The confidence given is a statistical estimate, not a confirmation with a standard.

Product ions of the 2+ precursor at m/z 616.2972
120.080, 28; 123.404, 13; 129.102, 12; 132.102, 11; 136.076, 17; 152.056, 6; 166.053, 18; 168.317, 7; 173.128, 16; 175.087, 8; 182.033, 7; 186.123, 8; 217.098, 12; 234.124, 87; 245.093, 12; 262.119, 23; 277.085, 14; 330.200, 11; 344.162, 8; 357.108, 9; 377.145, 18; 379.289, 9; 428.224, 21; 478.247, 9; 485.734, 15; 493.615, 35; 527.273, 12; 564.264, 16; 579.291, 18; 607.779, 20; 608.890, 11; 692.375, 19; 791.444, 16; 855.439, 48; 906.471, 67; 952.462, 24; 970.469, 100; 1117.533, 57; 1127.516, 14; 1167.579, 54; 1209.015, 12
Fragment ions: 166.053 -> y1, 579.291 -> y4, 692.375 -> y5, 855.439 -> y6, 428.224 -> y6++, 970.469 -> y7, 485.734 -> y7++, 1117.533 -> y8, 262.119 -> b2, 377.145 -> b3, 277.085 -> y2-H2O, 791.444 -> y6-CH4SO, 906.471 -> y7-CH4SO, 952.462 -> y7-H2O, 245.093 -> b2-NH3, 234.124 -> a2, 607.779 -> prec-NH3++, 120.080 -> imm(F), 136.076 -> imm(Y)
Potential peptides:
  NFDYLRKEM(ox) - secure
Calculated mass: 1230.5703 Da
Error: +7.7 ppm
Share of listed intensity explained: 67%
Backbone bonds with an ion: 6 of 8
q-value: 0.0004
Taxon: Homo sapiens
Measured neutral mass: 1230.580 Da
Order not shown by the fragments: R6-E8

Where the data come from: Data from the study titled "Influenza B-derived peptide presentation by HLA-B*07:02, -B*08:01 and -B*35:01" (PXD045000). Material from Homo sapiens was analysed. Conditions of this sample: strain: C1R.B*35:01; material: B-lymphoblastoid cells; genotype: transfected with HLA-B*35:01; treatment: uninfected; extract: HLA class I peptides immunopurified with W6/32 antibody; fraction: pool 9. Enzyme field: none; sample not digested. Tandem mass spectra were obtained on Q Exactive.